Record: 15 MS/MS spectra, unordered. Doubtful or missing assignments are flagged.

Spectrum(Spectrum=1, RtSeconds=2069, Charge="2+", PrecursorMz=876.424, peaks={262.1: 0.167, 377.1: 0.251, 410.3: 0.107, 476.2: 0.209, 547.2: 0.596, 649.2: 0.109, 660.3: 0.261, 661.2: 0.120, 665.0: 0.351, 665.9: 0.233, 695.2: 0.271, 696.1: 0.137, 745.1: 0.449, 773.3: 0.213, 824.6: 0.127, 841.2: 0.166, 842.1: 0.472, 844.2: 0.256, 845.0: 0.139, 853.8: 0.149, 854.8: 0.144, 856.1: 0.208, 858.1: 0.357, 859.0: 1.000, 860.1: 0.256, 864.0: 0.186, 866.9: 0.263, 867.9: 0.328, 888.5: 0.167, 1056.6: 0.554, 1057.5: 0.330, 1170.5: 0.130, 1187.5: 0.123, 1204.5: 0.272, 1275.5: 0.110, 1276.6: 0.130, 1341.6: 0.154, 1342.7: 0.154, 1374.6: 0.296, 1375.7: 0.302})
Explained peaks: 262.1 = y2, 377.1 = y3, 476.2 = y4, 547.2 = y5, 660.3 = y6, 773.3 = y7, 888.5 = y8, 1056.6 = y10, 1170.5 = y11, 1341.6 = y13, 745.1 = y14++, 410.3 = b3, 695.2 = b6, 1204.5 = b11, 1275.5 = b12, 1374.6 = b13, 1187.5 = b11-NH3, 866.9 = precursor-H2O++, 661.2 = y6 M+1, 696.1 = b6 M+1, 1057.5 = y10 M+1, 1342.7 = y13 M+1, 1375.7 = b13 M+1
Suggested sequence: YVM[+15.9949]GNNPADLLAVDSR at M+1
Posterior probability: 90%

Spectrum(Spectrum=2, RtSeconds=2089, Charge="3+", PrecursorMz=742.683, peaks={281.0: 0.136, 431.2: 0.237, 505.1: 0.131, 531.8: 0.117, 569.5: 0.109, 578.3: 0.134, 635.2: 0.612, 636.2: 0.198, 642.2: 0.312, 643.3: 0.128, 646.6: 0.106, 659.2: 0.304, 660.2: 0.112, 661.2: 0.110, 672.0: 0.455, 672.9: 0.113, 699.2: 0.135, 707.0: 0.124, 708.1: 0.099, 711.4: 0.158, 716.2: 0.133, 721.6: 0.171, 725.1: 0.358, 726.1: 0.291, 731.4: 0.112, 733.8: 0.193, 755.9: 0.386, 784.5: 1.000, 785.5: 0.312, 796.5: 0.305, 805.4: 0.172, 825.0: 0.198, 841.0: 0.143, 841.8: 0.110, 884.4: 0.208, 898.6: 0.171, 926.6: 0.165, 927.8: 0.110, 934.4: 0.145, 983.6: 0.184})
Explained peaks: 431.2 = y4, 578.3 = y5, 635.2 = y6, 805.4 = y8, 934.4 = y9, 672.0 = y13++, 755.9 = y15++, 784.5 = y16++, 841.0 = y17++, 659.2 = b7, 716.2 = b8, 884.4 = b10, 646.6 = b14++, 711.4 = b15++, 796.5 = b17++, 825.0 = b18++, 898.6 = b19++, 983.6 = b21++, 642.2 = b7-NH3, 699.2 = b8-NH3, 926.6 = y19++ or b20++, 636.2 = y6 M+1, 660.2 = b7 M+1
Suggested sequence: GIGM[+15.9949]GNIGPAGM[+31.9898]GMEGIGFGINK
Posterior probability: 60%
Lower-ranked matches: GIGM[+15.9949]GNIGPAGMGM[+31.9898]EGIGFGINK (30%)
The fragments leave the site open.

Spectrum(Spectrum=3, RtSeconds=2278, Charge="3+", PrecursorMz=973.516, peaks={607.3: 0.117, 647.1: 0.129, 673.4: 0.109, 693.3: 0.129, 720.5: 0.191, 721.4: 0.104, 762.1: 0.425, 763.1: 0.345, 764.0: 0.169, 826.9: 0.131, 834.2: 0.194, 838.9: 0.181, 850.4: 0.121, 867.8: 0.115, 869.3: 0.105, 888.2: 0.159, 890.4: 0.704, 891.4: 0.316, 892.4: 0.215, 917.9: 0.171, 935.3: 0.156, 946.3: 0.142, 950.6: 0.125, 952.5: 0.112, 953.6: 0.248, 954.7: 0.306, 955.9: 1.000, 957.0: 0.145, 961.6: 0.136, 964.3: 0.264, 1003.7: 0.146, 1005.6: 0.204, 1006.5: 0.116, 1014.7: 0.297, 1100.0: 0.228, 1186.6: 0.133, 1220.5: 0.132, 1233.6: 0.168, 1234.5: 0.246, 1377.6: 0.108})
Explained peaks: 607.3 = y6, 720.5 = y7, 890.4 = y9, 1003.7 = y10, 1233.6 = y12, 917.9 = y18++, 693.3 = b15++, 1100.0 = b23++, 953.6 = b11-H2O, 721.4 = y7 M+1, 891.4 = y9 M+1
Suggested sequence: SLSGKPSGSLGIVSN[+0.9840]NSVETIGLLQSTSGK
Posterior probability: 40%
Lower-ranked matches: SLSGKPSGSLGIVSNN[+0.9840]SVETIGLLQSTSGK (25%); SLSGKPSGSLGIVSNNSVETIGLLQSTSGK at M+1 (5%)

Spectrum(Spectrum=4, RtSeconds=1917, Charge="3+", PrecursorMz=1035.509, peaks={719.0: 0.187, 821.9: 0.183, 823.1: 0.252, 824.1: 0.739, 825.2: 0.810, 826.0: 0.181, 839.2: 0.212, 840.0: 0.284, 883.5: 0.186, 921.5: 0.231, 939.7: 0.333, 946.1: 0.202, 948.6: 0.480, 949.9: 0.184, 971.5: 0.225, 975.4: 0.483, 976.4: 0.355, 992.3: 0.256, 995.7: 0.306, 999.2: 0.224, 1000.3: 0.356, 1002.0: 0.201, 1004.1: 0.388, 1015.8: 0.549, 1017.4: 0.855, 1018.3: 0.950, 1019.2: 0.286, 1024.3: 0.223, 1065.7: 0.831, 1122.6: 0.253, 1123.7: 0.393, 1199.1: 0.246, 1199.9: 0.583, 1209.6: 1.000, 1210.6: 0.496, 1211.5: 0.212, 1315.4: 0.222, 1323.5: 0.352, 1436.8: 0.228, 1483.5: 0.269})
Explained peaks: 921.5 = y9, 1209.6 = y12, 1436.8 = y14, 719.0 = y14++, 1017.4 = y20++, 1065.7 = y21++, 1199.9 = y24++, 1002.0 = y29+++, 975.4 = b9, 948.6 = b18++, 992.3 = b19++, 1315.4 = b26++, 1122.6 = y11 or y22++, 976.4 = b9 M+1, 1210.6 = y12 M+1
Suggested sequence: TGQEYKPGNPPAEIGQ[+0.9840]NISSNSSASILESK
Posterior probability: 35%
Lower-ranked matches: TGQEYKPGN[+0.9840]PPAEIGQNISSNSSASILESK (20%); TGQ[+0.9840]EYKPGNPPAEIGQNISSNSSASILESK (15%); TGQEYKPGNPPAEIGQN[+0.9840]ISSNSSASILESK (5%)
The fragments leave the site open.

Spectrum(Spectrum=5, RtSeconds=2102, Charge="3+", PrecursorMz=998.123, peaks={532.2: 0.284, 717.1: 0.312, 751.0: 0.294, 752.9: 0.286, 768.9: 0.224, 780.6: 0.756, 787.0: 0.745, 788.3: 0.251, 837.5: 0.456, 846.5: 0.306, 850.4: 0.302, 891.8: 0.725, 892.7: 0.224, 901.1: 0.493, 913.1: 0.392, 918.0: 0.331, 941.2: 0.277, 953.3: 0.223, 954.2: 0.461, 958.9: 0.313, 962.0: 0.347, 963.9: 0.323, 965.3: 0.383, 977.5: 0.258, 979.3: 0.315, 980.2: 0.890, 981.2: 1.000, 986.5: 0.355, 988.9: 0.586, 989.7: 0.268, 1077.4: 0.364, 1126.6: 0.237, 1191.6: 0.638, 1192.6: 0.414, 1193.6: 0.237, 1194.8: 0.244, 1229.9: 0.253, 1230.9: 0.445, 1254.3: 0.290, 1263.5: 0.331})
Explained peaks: no ion series assigned
Suggested sequence: unassigned

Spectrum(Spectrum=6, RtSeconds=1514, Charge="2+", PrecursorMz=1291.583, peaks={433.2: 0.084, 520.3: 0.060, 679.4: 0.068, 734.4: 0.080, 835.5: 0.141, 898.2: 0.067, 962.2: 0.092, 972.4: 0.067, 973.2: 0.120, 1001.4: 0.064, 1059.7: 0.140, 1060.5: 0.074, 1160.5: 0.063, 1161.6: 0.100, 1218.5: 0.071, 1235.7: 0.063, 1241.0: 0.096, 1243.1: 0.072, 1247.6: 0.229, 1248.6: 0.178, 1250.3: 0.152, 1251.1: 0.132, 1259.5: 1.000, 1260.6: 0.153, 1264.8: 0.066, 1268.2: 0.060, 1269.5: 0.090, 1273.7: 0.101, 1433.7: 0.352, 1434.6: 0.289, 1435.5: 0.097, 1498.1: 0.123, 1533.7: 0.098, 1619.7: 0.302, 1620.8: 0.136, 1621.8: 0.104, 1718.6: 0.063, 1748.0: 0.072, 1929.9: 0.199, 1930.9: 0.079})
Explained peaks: 433.2 = y5, 520.3 = y6, 734.4 = y8, 835.5 = y9, 972.4 = y10, 1160.5 = y12, 1247.6 = y13, 1433.7 = y15, 1619.7 = y17, 1929.9 = y20, 1001.4 = y21++, 962.2 = b9, 1218.5 = b12-NH3, 1248.6 = y13 M+1, 1434.6 = y15 M+1, 1620.8 = y17 M+1
Suggested sequence: M[+15.9949]SGEC[+57.0215]APNVSVSVSTSHTTISGGGSR at M+1
Posterior probability: 85%

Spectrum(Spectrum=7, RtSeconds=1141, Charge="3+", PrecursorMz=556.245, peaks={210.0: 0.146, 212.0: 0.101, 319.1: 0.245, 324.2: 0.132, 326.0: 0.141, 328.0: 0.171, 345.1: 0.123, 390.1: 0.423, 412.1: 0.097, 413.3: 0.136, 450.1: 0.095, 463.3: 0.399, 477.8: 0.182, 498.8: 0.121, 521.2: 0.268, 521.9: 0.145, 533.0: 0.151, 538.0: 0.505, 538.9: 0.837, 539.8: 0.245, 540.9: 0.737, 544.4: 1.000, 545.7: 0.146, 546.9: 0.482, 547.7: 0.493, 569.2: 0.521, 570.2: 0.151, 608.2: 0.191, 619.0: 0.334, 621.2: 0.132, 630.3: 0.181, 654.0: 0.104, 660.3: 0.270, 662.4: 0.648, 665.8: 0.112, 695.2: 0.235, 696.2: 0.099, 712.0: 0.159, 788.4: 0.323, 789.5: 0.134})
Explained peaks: 319.1 = y3, 390.1 = y4, 608.2 = y5, 695.2 = y6, 412.1 = y7++, 540.9 = y9++, 619.0 = y10++, 662.4 = y11++, 712.0 = y12++, 326.0 = b3-H2O, 569.2 = b5-H2O, 477.8 = b8-H2O++, 521.2 = b9-H2O++, 630.3 = b10-H2O++, 665.8 = b11-H2O++, 696.2 = y6 M+1
Suggested sequence: EDVSRPC[+57.0215]QSW[+31.9898]AGSR
Posterior probability: 90%

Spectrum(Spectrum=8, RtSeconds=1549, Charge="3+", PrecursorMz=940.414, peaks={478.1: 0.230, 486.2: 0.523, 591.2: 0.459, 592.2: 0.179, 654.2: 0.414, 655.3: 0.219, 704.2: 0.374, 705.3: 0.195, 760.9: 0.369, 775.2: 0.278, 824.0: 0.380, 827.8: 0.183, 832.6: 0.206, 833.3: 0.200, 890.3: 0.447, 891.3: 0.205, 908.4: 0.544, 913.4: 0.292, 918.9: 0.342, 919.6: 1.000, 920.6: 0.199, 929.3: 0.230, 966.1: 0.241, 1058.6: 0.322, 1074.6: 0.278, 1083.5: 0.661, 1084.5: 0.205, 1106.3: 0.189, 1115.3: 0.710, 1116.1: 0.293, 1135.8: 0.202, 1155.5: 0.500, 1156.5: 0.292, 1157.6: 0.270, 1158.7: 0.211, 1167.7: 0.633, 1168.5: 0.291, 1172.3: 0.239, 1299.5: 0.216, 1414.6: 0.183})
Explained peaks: 486.2 = y4, 654.2 = y6, 929.3 = y8, 1155.5 = y10, 1299.5 = y12, 1414.6 = y13, 1058.6 = y20++, 1115.3 = y21++, 908.4 = y26+++, 478.1 = b5, 591.2 = b6, 704.2 = b7, 775.2 = b8, 890.3 = b9, 760.9 = b15++, 832.6 = b17++, 1083.5 = b21++, 1167.7 = b23++, 1074.6 = b21-H2O++, 592.2 = b6 M+1, 655.3 = y6 M+1, 705.3 = b7 M+1, 891.3 = b9 M+1, 1156.5 = y10 M+1
Suggested sequence: N[-17.0265]GADHLLADAYSGHDGSPEM[+15.9949]QPAPQNK
Posterior probability: 35%

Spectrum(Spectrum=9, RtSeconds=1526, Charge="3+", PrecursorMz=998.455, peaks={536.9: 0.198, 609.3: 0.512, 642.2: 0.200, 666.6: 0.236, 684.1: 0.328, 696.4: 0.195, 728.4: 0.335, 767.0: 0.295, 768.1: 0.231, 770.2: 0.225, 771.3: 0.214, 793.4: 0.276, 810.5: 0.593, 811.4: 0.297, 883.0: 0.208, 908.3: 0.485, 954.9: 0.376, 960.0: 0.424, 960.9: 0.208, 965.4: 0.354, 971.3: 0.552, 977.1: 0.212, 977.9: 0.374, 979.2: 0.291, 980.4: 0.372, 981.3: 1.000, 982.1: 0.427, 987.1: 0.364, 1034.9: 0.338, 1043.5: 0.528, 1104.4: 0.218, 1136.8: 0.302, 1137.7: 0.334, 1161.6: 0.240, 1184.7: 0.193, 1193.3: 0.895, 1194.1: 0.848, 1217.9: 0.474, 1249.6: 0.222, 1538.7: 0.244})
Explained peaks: 642.2 = y5, 810.5 = y7, 883.0 = y16++, 1043.5 = y19++, 1136.8 = y21++, 1193.3 = y22++, 1249.6 = y23++, 609.3 = b6, 908.3 = b9, 1538.7 = b15, 770.2 = b15++, 954.9 = b19++, 696.4 = y6-NH3 or y19+++, 793.4 = b8 or y7-NH3, 811.4 = y7 M+1
Suggested sequence: N[+0.9840]GADHLLADAYSGHDGSPEM[+15.9949]QPAPQNKR
Posterior probability: 75%

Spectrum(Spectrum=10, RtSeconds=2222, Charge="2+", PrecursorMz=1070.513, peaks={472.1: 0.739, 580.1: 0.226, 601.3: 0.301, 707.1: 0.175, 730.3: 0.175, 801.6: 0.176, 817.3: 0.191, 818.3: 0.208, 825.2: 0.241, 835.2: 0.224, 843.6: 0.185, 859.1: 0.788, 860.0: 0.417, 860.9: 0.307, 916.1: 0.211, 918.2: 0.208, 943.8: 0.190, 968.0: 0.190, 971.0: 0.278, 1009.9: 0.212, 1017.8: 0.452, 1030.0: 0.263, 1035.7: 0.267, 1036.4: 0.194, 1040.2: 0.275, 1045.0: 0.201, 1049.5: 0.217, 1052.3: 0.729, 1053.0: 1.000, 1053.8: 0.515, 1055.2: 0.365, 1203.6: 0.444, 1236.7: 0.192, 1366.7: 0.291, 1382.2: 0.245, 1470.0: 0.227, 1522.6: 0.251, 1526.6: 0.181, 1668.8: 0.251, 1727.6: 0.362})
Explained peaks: 472.1 = y4, 601.3 = y5, 730.3 = y6, 817.3 = y7, 1017.8 = y9, 1203.6 = y11, 1366.7 = y12, 1526.6 = y14, 1727.6 = y16, 1668.8 = b16, 1049.5 = b10-NH3, 1522.6 = b15-NH3
Suggested sequence: LSLVSNGCYEGSLSEEPSIR
Posterior probability: 99%

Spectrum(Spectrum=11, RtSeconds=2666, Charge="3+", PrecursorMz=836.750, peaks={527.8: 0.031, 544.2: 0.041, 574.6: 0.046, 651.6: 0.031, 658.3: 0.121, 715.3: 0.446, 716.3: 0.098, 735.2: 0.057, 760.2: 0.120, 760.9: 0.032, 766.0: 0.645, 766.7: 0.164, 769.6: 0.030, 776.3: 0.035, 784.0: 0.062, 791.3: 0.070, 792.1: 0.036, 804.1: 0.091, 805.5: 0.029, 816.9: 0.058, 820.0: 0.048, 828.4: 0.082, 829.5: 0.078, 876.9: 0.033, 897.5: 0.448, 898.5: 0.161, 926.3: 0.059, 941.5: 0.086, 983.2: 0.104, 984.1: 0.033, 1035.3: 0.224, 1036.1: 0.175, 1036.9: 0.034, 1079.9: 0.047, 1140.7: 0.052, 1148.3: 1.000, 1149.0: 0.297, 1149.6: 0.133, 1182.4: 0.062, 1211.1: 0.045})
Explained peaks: 544.2 = y5, 658.3 = y6, 715.3 = y7, 828.4 = y8, 941.5 = y9, 1035.3 = y19++, 1148.3 = y21++, 766.0 = y21+++, 804.1 = y22+++, 897.5 = b16++, 926.3 = b17++, 983.2 = b18++, 716.3 = y7 M+1
Suggested sequence: VNPEPNVIHIMGCYILGNPNGEK
Posterior probability: 90%

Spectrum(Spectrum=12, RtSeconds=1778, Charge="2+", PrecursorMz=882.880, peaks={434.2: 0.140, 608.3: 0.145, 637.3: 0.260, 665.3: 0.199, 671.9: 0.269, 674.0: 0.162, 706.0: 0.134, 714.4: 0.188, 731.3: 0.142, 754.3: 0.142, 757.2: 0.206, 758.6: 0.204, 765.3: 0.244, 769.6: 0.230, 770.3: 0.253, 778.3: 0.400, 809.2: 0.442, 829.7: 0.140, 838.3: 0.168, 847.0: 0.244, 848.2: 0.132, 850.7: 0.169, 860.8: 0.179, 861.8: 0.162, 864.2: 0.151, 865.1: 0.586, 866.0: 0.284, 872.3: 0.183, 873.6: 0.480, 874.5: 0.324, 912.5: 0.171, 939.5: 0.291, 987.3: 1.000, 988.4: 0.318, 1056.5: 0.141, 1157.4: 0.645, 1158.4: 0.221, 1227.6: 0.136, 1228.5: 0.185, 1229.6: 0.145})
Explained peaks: 434.2 = y4, 757.2 = y6, 872.3 = y7, 987.3 = y8, 1157.4 = y10, 1228.5 = y11, 608.3 = b5, 665.3 = b6, 778.3 = b7, 637.3 = a6, 873.6 = precursor-H2O++, 988.4 = y8 M+1, 1158.4 = y10 M+1, 1229.6 = y11 M+1
Suggested sequence: LLM[+31.9898]M[+15.9949]AGIDDC[+57.0215]YTSAR
Posterior probability: 90%

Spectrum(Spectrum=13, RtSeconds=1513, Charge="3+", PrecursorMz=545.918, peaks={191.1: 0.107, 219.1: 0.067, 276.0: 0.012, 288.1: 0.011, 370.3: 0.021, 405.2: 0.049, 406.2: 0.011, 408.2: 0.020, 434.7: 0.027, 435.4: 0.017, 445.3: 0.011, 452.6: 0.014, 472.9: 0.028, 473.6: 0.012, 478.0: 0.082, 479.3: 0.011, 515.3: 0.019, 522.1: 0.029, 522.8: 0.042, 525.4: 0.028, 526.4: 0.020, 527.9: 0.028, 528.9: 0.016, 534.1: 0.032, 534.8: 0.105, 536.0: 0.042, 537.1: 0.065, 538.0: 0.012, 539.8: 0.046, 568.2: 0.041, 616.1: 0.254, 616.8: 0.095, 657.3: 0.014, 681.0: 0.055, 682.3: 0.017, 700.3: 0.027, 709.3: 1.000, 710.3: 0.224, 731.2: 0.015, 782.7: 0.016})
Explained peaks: 370.3 = y6++, 434.7 = y7++, 478.0 = y8++, 534.8 = y9++, 616.1 = y10++, 681.0 = y11++, 709.3 = y12++, 219.1 = b2, 405.2 = b4, 568.2 = b5, 700.3 = y12-H2O++, 191.1 = a2, 406.2 = b4 M+1
Suggested sequence: AFGEYLSQ[+0.9840]SHPENR
Posterior probability: 85%
Lower-ranked matches: AFGEYLSQSHPEN[+0.9840]R (5%)
The fragments leave the site open.

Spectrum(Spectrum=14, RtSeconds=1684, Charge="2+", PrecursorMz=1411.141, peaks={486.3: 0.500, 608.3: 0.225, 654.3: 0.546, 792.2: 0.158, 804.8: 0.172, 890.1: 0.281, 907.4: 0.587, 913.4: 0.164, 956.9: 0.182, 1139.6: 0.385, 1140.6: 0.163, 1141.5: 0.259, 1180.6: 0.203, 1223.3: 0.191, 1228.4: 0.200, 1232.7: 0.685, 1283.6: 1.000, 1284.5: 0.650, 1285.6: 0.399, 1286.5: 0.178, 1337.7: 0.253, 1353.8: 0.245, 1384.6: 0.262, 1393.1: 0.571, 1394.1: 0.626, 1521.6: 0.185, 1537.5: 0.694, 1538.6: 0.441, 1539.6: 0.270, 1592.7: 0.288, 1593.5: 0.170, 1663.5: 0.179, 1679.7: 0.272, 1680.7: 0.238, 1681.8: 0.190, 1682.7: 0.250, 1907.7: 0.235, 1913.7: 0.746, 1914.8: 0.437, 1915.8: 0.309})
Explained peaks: 486.3 = y4, 654.3 = y6, 913.4 = y8, 1139.6 = y10, 1283.6 = y12, 1592.7 = y15, 1679.7 = y16, 1913.7 = y18, 1353.8 = y26++, 608.3 = b6, 792.2 = b8, 907.4 = b9, 1141.5 = b11, 1228.4 = b12, 1537.5 = b15, 890.1 = b18++, 1907.7 = b19, 1337.7 = b26++, 1223.3 = y23-H2O++, 1140.6 = y10 M+1, 1284.5 = y12 M+1, 1538.6 = b15 M+1, 1680.7 = y16 M+1, 1914.8 = y18 M+1
Suggested sequence: NGADHLLADAYSGHDGSPEMQPAPQNK at M+1
Posterior probability: 99%

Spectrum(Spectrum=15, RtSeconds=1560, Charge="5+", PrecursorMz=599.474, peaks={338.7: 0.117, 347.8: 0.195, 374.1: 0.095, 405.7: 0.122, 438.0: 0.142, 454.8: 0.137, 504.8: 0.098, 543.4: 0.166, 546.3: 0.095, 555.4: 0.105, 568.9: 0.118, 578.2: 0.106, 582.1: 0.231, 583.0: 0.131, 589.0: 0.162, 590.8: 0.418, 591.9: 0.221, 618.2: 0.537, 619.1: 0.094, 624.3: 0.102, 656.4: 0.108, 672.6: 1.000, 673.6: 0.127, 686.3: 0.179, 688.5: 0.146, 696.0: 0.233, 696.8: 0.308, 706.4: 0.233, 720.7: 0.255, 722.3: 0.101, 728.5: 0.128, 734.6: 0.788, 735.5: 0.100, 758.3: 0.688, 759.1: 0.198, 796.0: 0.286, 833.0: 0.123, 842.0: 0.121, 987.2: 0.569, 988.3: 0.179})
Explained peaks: 543.4 = y9++, 656.4 = y11++, 618.2 = y17+++, 672.6 = y18+++, 734.6 = y20+++, 758.3 = y21+++, 796.0 = y22+++, 722.3 = b7, 454.8 = b9++, 842.0 = b17++, 624.3 = y5-H2O, 833.0 = b17-H2O++
Suggested sequence: N[+0.9840]GADHLLADAYSGHDGSPEM[+15.9949]QPAPQNKR
Posterior probability: 75%

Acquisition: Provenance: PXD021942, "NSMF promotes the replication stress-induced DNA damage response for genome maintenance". The material is from Homo sapiens. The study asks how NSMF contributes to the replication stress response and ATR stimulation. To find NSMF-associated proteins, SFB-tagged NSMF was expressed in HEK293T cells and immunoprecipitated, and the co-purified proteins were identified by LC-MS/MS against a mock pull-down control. FLAG-M2 immunoprecipitation of SFB-NSMF from HEK293T lysates, SDS-PAGE, Coomassie staining, in-gel tryptic digestion; nanoLC C18 (EASY-nLC 1200) with data-dependent acquisition on an Orbitrap Fusion Lumos. Sample details: strain: HEK293T; material: cell lysate; extract: FLAG-M2 immunoprecipitation, in-gel digest. Protein cleavage by trypsin. Instrument used: Orbitrap Fusion Lumos. Fragmentation used: CID. Fragment tolerance: 0.5 m/z.